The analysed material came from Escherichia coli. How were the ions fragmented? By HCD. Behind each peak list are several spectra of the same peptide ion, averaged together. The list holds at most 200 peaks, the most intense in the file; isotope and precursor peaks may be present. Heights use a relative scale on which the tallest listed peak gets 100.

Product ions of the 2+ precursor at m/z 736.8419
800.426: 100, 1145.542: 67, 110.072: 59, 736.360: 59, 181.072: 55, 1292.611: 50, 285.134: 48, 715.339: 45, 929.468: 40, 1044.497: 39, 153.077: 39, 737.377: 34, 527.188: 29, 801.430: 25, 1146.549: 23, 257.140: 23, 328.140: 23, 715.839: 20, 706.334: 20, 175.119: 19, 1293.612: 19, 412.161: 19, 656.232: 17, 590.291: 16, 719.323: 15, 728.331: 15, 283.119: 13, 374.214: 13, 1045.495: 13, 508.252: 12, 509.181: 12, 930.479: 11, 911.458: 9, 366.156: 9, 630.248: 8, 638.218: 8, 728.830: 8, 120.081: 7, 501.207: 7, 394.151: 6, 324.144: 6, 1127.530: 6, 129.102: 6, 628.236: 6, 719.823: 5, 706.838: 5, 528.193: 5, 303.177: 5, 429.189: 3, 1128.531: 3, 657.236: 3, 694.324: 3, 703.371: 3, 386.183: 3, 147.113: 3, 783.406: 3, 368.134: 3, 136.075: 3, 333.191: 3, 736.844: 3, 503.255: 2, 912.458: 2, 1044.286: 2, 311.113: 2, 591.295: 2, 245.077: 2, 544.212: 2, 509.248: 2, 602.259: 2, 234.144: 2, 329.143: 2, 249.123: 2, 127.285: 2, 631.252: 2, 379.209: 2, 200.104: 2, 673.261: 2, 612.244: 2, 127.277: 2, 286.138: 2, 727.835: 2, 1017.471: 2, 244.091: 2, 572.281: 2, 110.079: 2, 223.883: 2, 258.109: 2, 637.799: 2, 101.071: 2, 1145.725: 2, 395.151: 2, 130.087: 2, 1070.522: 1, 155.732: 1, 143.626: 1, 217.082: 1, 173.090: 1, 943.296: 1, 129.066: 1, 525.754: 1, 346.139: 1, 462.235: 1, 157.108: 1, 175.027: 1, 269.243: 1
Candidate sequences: {"[+43.0058]-HFTDEPISEAQR": "99%"}
Modifications: carbamylation on the N-terminus
Monoisotopic mass: 1471.6692 Da
Bonds covered: 11 of 11
Species: Escherichia coli
Annotated peaks: y7 at 800.426 | y10 at 1145.542 | imm H at 110.072 | b1 at 181.072 | y11 at 1292.611 | y8 at 929.468 | y9 at 1044.497 | a1 at 153.077 | y7 M+1 at 801.430 | y10 M+1 at 1146.549 | b2 at 328.140 | y1 at 175.119 | y11 M+1 at 1293.612 | y5 at 590.291 | prec-NH3^2 at 728.331 | y3 at 374.214 | y9 M+1 at 1045.495 | y8 M+1 at 930.479 | y8-H2O at 911.458 | prec-NH3^2 M+1 at 728.830 | imm F at 120.081 | y10-H2O at 1127.530 | y2 at 303.177 | b3 at 429.189 | y10-H2O M+1 at 1128.531 | y6 at 703.371 | y7-NH3 at 783.406 | prec^2 at 736.844 | y4 at 503.255 | y8-H2O M+1 at 912.458 | y5 M+1 at 591.295 | internal DE at 245.077 | b4 at 544.212 | internal EAQ at 329.143 | internal FT at 249.123 | internal AQ at 200.104 | b5 at 673.261 | prec-H2O^2 at 727.835 | y5-H2O at 572.281 | y11-H2O^2 at 637.799 | imm Q at 101.071 | internal TD at 217.082 | y1-H2O at 157.108